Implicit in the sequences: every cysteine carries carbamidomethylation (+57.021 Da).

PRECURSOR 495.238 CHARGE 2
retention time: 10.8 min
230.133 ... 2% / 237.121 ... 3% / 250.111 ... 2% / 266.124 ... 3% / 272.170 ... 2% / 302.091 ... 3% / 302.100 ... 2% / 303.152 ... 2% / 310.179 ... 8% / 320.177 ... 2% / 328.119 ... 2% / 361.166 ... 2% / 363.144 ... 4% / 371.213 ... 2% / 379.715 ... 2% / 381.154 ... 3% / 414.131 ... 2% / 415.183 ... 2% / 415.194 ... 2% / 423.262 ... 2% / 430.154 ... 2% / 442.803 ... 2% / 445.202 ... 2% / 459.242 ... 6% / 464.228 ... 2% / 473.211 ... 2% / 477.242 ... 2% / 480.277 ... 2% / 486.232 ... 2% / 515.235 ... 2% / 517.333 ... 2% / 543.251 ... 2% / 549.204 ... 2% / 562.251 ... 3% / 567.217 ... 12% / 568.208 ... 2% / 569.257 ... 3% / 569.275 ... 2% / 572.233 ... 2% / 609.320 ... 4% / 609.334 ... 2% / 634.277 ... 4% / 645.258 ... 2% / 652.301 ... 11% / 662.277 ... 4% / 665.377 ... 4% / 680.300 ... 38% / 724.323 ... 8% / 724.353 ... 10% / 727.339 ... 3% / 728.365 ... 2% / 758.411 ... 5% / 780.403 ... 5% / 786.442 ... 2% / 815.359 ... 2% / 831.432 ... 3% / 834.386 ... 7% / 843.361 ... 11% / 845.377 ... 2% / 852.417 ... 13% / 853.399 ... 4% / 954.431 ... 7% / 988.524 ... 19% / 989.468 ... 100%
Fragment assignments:
310.179 → y2
423.262 → y3
480.277 → y4
609.320 → y5
724.353 → y6
852.417 → y7
266.124 → b2
381.154 → b3
567.217 → b5
680.300 → b6
843.361 → b7
834.386 → y7-H2O
363.144 → b3-H2O
549.204 → b5-H2O
662.277 → b6-H2O
486.232 → precursor-H2O^2+
989.468 → precursor
302.100 → internal DEG
415.183 → internal DEGL
Putative IDs:
1) HQDEGLYK (0.99)
Calculated monoisotopic mass: 988.4614 Da | Matched intensity: 61% | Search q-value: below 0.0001 | Source protein: TadC-related pilus assembly protein CpaH (cpaH, A0A0H3CC31) | Location: 110-117 | Species: Caulobacter vibrioides | Precursor neutral mass: 988.461 Da | Stretches of unproven order: none

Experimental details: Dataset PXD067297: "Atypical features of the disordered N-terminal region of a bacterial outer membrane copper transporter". In terms of species, the sample is from Caulobacter vibrioides NA1000. Experimental condition: strain: NA1000; medium: PYE. The protease here was trypsin. Run on timsTOF Pro.